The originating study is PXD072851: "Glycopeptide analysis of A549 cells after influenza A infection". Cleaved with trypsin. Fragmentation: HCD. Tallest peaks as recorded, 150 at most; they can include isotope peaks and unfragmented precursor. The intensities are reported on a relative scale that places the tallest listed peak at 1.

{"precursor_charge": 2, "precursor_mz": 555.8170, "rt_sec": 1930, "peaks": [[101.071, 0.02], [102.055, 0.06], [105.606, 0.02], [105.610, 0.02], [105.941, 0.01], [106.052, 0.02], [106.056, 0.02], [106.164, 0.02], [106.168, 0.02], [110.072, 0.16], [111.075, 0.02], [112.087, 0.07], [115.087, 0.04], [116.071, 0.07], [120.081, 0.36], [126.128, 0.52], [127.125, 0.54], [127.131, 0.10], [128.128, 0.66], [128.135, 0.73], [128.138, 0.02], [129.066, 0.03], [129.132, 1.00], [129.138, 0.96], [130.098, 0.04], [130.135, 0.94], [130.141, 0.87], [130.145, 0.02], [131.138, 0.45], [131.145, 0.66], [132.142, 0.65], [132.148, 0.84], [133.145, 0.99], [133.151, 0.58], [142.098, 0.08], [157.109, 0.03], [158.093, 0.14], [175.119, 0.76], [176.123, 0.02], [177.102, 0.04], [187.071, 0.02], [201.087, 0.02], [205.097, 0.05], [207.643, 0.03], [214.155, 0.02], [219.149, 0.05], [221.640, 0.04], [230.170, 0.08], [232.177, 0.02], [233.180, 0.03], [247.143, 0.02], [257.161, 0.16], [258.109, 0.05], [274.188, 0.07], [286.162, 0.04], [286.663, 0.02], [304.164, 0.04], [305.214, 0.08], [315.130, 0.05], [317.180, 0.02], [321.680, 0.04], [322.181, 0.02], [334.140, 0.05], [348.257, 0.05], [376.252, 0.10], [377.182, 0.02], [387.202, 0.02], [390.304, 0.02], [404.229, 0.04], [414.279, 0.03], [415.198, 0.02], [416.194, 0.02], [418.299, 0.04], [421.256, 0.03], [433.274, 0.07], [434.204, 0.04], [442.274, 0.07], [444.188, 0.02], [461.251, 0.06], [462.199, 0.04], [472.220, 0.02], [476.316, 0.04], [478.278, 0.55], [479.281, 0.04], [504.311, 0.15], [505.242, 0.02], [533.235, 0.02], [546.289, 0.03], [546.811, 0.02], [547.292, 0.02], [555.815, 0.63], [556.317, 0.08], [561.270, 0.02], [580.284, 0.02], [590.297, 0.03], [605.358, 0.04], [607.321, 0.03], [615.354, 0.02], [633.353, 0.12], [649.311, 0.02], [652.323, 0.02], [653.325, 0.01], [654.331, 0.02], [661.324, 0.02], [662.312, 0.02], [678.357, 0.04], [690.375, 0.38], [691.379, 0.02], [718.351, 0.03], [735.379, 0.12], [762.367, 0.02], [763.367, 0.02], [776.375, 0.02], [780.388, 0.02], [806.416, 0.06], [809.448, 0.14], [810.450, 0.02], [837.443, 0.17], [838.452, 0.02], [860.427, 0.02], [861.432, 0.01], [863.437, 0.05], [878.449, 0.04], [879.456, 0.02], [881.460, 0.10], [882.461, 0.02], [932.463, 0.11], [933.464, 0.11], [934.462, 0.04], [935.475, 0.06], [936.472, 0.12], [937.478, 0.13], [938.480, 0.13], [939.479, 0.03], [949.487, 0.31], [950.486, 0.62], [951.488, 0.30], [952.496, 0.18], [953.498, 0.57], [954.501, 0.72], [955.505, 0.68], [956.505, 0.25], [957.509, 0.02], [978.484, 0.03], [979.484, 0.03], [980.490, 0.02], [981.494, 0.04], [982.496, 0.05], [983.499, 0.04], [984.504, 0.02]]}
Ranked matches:
- [TMTpro]-AGAEGFVR 0.99
Elemental formula: C43[13C]7H80N12[15N]2O14
Calculated monoisotopic mass: 1109.6154 Da
Precursor error: +3.6 ppm
Intensity explained: 71%
Protein match: Protein HTATIP2 (HTATIP2, Q9BUP3)
Protein positions: 99-106
Organism: Homo sapiens
Neutral mass: 1109.619 Da
Stretches of unproven order: none
Labelled peaks: 101.07: internal-GA-28, 102.06: immonium E, 112.09: immonium R-17, 120.08: immonium F, 126.13: reporter ion, 127.13: reporter ion, 127.13: reporter ion, 128.13: reporter ion, 128.14: reporter ion, 128.14: reporter ion, 129.07: internal-GA, 129.13: reporter ion, 129.14: reporter ion, 130.14: reporter ion, 130.14: reporter ion, 130.15: reporter ion, 131.14: reporter ion, 131.15: reporter ion, 132.14: reporter ion, 132.15: reporter ion, 133.15: reporter ion, 133.15: reporter ion, 157.11: y1-18, 158.09: y1-17, 175.12: y1, 176.12: y1+i, 177.10: internal-GF-28, 187.07: internal-EG, 201.09: internal-AE, 205.10: internal-GF, 219.15: internal-FV-28, 247.14: internal-FV, 257.16: y2-17, 258.11: internal-GAE, 274.19: y2, 304.16: y5^2, 305.21: intact tag, 315.13: internal-GAEG, 334.14: internal-EGF, 348.26: a1, 376.25: b1, 404.23: y3-17, 421.26: y3, 433.27: b2, 461.25: y4-17, 476.32: a3, 478.28: y4, 479.28: y4+i, 504.31: b3, 546.81: p-18^2, 555.82: p^2, 556.32: p^2+i, 590.30: y5-17, 605.36: a4, 607.32: y5, 633.35: b4, 661.32: y6-17, 678.36: y6, 690.38: b5, 691.38: b5+i, 718.35: y7-17, 735.38: y7, 809.45: a6, 810.45: a6+i, 837.44: b6, 838.45: b6+i